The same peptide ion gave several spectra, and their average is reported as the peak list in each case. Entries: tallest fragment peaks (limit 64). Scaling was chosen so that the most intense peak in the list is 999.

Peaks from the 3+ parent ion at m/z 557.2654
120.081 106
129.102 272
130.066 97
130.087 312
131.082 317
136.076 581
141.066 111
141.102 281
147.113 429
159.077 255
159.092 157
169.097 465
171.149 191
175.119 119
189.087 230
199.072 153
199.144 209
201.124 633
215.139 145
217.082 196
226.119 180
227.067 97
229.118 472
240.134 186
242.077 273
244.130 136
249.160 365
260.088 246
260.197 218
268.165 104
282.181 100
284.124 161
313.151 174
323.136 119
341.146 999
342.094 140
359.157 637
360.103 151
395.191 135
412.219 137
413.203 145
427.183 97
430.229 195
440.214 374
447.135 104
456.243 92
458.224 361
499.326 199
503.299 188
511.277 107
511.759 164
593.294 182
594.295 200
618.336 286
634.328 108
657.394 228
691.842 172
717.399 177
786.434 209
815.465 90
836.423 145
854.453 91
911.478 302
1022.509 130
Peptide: ASEDDIQGHVDGWIK
Confidence: very high, 99%
Modifications: none
Matched intensity: 29%
Order not shown by the fragments: A1-S2, D5-Q7, G12-W13
Peak labels: [(129.10, "y1-18"), (130.09, "y1-17"), (131.08, "a2"), (141.07, "b2-18"), (147.11, "y1"), (159.08, "b2"), (159.09, "Imm-W"), (260.20, "y2"), (342.09, "int EDD-18"), (360.10, "int EDD"), (447.14, "int SEDD"), (456.24, "y8(2+)"), (503.30, "y4"), (511.76, "y9-17(2+)"), (618.34, "y5"), (634.33, "y11(2+)"), (691.84, "y12(2+)"), (717.40, "y6"), (854.45, "y7"), (911.48, "y8"), (1022.51, "y9-17")]

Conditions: Biological source: Escherichia coli. These are HCD spectra.